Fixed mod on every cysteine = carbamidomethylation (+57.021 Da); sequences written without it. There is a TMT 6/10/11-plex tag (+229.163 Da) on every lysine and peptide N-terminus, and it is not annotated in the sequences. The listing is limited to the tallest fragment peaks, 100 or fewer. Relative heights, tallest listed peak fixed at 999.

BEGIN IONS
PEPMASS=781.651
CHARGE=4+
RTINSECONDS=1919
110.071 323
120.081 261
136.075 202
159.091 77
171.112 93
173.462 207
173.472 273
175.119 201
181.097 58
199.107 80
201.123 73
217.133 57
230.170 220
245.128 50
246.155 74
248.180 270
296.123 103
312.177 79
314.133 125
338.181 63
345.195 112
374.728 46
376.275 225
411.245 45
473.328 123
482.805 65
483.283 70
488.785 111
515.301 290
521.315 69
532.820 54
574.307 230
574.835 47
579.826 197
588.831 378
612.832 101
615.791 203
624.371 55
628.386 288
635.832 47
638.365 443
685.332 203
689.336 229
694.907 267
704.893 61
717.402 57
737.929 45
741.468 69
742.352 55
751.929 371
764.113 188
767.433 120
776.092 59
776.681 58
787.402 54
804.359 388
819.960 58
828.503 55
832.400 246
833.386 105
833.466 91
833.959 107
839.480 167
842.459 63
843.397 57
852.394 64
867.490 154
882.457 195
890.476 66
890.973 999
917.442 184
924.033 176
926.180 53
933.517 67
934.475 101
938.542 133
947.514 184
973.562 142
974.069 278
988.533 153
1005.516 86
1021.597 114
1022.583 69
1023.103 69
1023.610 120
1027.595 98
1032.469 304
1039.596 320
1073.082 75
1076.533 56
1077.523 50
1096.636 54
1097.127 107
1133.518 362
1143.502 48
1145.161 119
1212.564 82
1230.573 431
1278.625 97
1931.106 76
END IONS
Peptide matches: {"GLDIPNVTHVINYDLPTDIDDYVHR": "confident"}
PTMs: only the fixed ones
Cleavages seen: 21 of 24
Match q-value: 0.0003
From protein: ATP-dependent RNA helicase DED1 (CTHT_0065070, G0SG53)
Location: 500-524
Precursor neutral mass: 3122.575 Da
Residues the ladder does not order: G1-D3, P5-N6
Matched peaks: H immonium 110.071, Y immonium 136.075, internal PT-CO 171.112, y1 175.119, internal PT-H2O 181.097, internal PT 199.107, internal VT 201.123, whole tag 230.170, internal PTD-H2O 296.123, y2 312.177, internal PTD 314.133, internal VTH 338.181, y3 411.245, b3 515.301, y4 574.307, b9-H2O(2+) 579.826, b9(2+) 588.831, y10(2+) 615.791, b4 628.386, b10(2+) 638.365, y5 689.336, b11(2+) 694.907, b12(2+) 751.929, y6 804.359, b13(2+) 833.466, b6 839.480, b14-NH3(2+) 882.457, b14(2+) 890.973, y7 917.442, b7 938.542, b15(2+) 947.514, y8 1032.469, b8 1039.596, y9 1133.518, y10-H2O 1212.564, y10 1230.573

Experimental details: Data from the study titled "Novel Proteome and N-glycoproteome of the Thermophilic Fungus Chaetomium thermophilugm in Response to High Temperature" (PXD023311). Sample species: Thermochaetoides thermophila. Conditions of this sample: strain: CGMCC 3.17990; material: mycelium; medium: CCM medium; time: 3 days growth; temperature: 30, 50 and 55 °C mixed in one TMT set; fraction: 18. The protease here was trypsin. The fragmentation method was HCD, and the measurements were made on Q Exactive Plus.